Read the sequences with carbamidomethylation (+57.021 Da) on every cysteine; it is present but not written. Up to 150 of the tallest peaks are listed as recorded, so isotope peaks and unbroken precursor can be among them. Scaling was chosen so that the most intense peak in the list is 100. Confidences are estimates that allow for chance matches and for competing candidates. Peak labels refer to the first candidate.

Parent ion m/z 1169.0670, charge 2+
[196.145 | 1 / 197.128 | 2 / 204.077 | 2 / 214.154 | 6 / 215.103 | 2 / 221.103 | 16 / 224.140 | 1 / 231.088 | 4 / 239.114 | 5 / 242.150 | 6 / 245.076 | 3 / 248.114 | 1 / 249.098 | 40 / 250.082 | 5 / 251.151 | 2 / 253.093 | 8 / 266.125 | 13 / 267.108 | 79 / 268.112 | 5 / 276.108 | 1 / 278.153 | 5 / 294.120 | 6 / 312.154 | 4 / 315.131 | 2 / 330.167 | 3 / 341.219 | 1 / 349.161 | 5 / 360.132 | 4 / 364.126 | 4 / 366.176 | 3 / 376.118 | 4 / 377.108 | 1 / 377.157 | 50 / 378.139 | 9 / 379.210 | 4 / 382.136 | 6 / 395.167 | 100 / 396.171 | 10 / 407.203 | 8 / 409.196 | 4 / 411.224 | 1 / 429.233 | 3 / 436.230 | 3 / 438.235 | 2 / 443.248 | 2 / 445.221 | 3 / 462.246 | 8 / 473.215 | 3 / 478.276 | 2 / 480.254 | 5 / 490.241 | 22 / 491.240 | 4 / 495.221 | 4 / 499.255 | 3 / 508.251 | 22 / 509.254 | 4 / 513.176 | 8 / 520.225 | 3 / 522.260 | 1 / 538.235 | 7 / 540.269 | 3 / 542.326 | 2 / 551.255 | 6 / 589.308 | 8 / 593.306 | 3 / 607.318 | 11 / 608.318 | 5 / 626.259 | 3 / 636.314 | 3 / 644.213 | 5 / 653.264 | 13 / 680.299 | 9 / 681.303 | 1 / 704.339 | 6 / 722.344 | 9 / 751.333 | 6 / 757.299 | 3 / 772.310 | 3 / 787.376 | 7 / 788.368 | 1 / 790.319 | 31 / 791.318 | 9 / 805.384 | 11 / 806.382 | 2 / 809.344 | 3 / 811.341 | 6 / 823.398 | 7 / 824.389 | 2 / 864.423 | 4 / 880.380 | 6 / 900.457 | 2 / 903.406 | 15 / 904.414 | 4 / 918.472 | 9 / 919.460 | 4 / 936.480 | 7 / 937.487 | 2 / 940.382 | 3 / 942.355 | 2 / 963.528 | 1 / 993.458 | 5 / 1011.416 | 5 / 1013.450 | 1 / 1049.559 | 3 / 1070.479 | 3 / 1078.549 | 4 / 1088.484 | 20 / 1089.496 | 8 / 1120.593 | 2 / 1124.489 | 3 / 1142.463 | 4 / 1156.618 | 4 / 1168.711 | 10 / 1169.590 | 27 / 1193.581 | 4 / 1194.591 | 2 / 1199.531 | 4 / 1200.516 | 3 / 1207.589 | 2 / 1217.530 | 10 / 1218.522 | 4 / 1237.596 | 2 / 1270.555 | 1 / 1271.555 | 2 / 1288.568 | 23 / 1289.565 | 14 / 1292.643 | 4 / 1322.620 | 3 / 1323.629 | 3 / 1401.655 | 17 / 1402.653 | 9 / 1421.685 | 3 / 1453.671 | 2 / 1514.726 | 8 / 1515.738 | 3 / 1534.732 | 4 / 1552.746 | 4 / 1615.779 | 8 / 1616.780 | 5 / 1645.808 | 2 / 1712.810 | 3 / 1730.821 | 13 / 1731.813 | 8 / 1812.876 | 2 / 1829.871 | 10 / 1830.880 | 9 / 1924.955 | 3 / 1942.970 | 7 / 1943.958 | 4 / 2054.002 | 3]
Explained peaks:
mz,ion
214.154,int. QI-CO
215.103,int. VD
239.114,a2
242.150,int. QI
245.076,int. DE
249.098,b2-H2O
251.151,int. LH
253.093,int. HD
266.125,int. HQ
267.108,b2
268.112,b2 13C
278.153,y2
312.154,int. DTL-H2O
315.131,int. EGQ
330.167,int. DTL
341.219,int. QIV
364.126,int. HDE-H2O
366.176,int. LHD
376.118,int. DEM
377.157,b3-H2O
378.139,b3-NH3
379.210,int. HQI
382.136,int. HDE
395.167,b3
396.171,b3 13C
409.196,y3
429.233,int. IVDT
436.230,int. GQLH
443.248,int. DTLI
478.276,int. HQIV
480.254,a4
490.241,b4-H2O
491.240,b4-H2O 13C
495.221,int. LHDE
508.251,b4
509.254,b4 13C
513.176,int. HDEM
520.225,y4-H2O
538.235,y4
589.308,b5-H2O
607.318,b5
608.318,b5 13C
653.264,y5
704.339,b6-H2O
722.344,b6
772.310,y6-H2O
790.319,y6
791.318,y6 13C
805.384,b7-H2O
806.382,b7-H2O 13C
823.398,b7
900.457,b16^2
903.406,y7
904.414,y7 13C
918.472,b8-H2O
919.460,b8-NH3
936.480,b8
937.487,b8 13C
1013.450,y8-H2O
1049.559,b9
1070.479,y9-H2O
1088.484,y9
1089.496,y9 13C
1120.593,b10
1199.531,y10-H2O
1200.516,y10-NH3
1217.530,y10
1270.555,y11-H2O
1271.555,y11-NH3
1288.568,y11
1289.565,y11 13C
1401.655,y12
1402.653,y12 13C
1514.726,y13
1515.738,y13 13C
1615.779,y14
1616.780,y14 13C
1712.810,y15-H2O
1730.821,y15
1731.813,y15 13C
1829.871,y16
1830.880,y16 13C
1924.955,y17-H2O
1942.970,y17
1943.958,y17 13C
2054.002,y18-NH3
Likeliest peptide: EHQIVDTLIAEGQLHDEMMK
P(correct): 0.99
Calculated mass: 2336.1141 Da
Neutral mass: 2336.119 Da
Order not fixed by the main ion series: E1-H2, G12-Q13, M19-K20

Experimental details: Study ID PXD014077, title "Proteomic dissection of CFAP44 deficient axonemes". Organism of origin: Leishmania mexicana MHOM/GT/2001/U1103. Sample details: strain: MHOM/GT/2001/U1103 Cas9 T7; material: flagellar skeletons (axonemes) of promastigotes; genotype: parental (Cas9 T7); extract: detergent- and salt-insoluble flagellar skeleton fraction. The enzyme used for digestion was trypsin. Spectra were recorded on Q Exactive using HCD fragmentation.